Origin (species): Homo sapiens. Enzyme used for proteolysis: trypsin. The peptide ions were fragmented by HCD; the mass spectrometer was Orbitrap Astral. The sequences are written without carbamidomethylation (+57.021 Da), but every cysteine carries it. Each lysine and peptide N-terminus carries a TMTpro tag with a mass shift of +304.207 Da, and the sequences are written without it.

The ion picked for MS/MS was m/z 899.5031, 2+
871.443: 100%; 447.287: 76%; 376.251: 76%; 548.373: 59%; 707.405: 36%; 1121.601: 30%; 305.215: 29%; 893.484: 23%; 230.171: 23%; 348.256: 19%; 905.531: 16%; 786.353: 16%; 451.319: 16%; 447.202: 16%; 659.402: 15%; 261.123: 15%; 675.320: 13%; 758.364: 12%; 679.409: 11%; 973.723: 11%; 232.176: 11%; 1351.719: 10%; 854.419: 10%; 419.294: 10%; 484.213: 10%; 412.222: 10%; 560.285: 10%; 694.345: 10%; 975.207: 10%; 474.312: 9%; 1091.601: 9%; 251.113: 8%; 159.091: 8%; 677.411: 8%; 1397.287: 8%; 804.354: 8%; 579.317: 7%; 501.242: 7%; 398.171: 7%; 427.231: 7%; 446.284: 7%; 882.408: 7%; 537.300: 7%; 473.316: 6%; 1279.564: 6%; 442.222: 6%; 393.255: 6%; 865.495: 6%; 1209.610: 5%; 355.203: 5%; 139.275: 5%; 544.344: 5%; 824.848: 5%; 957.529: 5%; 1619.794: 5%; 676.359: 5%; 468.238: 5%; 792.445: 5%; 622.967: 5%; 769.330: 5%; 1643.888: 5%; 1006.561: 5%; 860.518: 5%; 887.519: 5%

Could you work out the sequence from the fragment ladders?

For precursor m/z 899.5031 and charge 2+: neutral mass 1796.992 Da.

y series from the C-terminal end, starting value H2O + H+ (19.018):
y1 451.319: +432.301 = K(+304.21)
y2 548.373: +97.054 = P
y3 677.411: +129.038 = E
y4 792.445: +115.034 = D
y5 905.531: +113.086 = L/I
y6 1091.601: +186.070 = W
y8 1351.719: +260.118 = a gap that fits L/I + M(+15.99), or P + Y (order open)
Delta mass, final y ion to intact peptide (MH+): 446.28 = a gap consistent with A + A, after taking off the terminal +304.21

We read the b series from the N-terminus, starting from a proton (1.007):
b1 376.251: +375.244 = A with the terminal +304.21
b2 447.287: +71.036 = A
b3 544.344: +97.057 = P
b4 707.405: +163.061 = Y
b5 893.484: +186.079 = W
b6 1006.561: +113.077 = L/I
b7 1121.601: +115.040 = D
Last b -> MH+ - H2O (whole peptide): 658.39 = an open gap

Peptide match AAPYWLDEPK; calc. mass 1796.996 Da. Note that the steps do not separate L from I.

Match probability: 99%
Peaks accounted for: 159.091 imm. W, 261.123 int(PY), 305.215 whole tag, 348.256 a1, 376.251 b1, 419.294 a2, 447.202 int(PYW), 447.287 b2, 451.319 y1, 537.300 y6-H2O²⁺, 544.344 b3, 548.373 y2, 560.285 int(PYWL), 659.402 y3-H2O, 676.359 y8²⁺, 677.411 y3, 679.409 a4, 707.405 b4, 792.445 y4, 804.354 int(PYWLDE), 887.519 y5-H2O, 893.484 b5, 905.531 y5, 1006.561 b6, 1091.601 y6, 1121.601 b7, 1351.719 y8